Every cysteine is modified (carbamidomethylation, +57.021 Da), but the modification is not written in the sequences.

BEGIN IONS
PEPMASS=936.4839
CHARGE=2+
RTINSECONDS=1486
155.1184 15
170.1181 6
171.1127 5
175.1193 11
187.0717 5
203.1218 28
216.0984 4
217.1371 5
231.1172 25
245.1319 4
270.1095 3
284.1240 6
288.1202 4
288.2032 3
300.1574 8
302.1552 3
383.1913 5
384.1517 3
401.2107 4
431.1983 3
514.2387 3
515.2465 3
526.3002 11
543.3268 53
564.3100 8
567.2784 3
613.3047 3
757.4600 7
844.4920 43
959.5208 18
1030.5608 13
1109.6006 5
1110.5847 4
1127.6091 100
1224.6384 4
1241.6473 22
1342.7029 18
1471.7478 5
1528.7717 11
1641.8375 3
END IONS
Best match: VMLGETNPADSK[+86.0368]PGTIR
Match confidence: fairly confident
Modified residues: hydroxyisobutyrylation on K12
Calculated monoisotopic mass: 1870.9459 Da
Error: +3.9 ppm
Matched intensity: 91%
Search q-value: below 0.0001
Annotation: y10 at 1127.6091, y5 at 543.3268, y7 at 844.4920, a2 at 203.1218, b2 at 231.1172, y11 at 1241.6473, y12 at 1342.7029, y8 at 959.5208, y9 at 1030.5608, y14 at 1528.7717, y5-NH3 at 526.3002, y1 at 175.1193, y10^2 at 564.3100, int LGE at 300.1574, y6 at 757.4600, int PAD at 284.1240, y10-H2O at 1109.6006, int GE at 187.0717, int ML-CO at 217.1371, int LG at 171.1127, y13 at 1471.7478, int ML at 245.1319, y11-NH3 at 1224.6384, int TN at 216.0984, int GET at 288.1202, y10-NH3 at 1110.5847, int MLG at 302.1552, b6-H2O at 613.3047, y2 at 288.2032, int MLGE at 431.1983, y15 at 1641.8375, int GET-H2O at 270.1095

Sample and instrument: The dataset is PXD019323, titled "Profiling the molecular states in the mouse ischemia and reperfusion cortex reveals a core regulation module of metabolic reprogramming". Material from Mus musculus was analysed. The proteins had been digested by trypsin. The instrument in this experiment was Q Exactive Plus; ions were fragmented by HCD.